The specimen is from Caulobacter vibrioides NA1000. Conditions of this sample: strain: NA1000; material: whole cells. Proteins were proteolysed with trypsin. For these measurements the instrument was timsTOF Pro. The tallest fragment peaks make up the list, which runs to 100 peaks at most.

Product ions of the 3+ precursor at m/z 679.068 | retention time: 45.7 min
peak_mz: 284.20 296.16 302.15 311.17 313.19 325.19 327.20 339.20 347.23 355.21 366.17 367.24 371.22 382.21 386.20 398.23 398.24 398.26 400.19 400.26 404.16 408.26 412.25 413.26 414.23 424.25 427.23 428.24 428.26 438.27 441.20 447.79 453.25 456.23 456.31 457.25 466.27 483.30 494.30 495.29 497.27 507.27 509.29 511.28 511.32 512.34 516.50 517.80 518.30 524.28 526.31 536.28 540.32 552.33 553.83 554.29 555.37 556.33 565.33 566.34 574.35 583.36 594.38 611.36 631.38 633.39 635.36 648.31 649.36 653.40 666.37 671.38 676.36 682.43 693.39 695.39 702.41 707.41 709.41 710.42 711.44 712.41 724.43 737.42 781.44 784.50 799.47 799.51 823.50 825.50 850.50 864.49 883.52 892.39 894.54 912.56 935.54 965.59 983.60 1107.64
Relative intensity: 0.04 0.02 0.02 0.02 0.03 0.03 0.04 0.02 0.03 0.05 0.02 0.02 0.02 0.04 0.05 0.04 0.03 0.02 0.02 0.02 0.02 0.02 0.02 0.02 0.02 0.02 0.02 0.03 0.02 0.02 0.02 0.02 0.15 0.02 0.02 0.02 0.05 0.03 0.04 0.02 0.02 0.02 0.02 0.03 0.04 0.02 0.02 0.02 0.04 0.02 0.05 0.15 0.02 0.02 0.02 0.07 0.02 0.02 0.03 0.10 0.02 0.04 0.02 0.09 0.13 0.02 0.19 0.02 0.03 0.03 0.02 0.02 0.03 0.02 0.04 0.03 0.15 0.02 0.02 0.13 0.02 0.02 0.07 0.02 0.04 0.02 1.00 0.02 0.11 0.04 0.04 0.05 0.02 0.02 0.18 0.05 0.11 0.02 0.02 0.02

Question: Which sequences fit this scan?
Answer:
#1 AVLNIAQIAASALPAGGVATVK | 0.99

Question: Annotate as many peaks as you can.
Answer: 347.23 -> y3, 574.35 -> y6, 631.38 -> y7, 702.41 -> y8, 799.47 -> y9, 983.60 -> y11, 284.20 -> b3, 398.24 -> b4, 511.32 -> b5, 710.42 -> b7, 823.50 -> b8, 894.54 -> b9, 400.26 -> y4-H2O, 494.30 -> b5-NH3, 565.33 -> b6-NH3, 693.39 -> b7-NH3, 313.19 -> IAQ internal, 327.20 -> VLN internal, 339.20 -> LPAG internal, 382.21 -> PAGGV internal, 427.23 -> NIAQ internal, 453.25 -> PAGGVA internal

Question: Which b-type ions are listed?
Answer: b3, b4, b5, b7, b8 and b9.

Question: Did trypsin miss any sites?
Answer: None were missed.

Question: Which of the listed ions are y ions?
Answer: y3, y6, y7, y8, y9 and y11.

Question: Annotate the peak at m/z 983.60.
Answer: The m/z 983.60 peak is y11, meaning the last 11 residues (ALPAGGVATVK), charge 1+.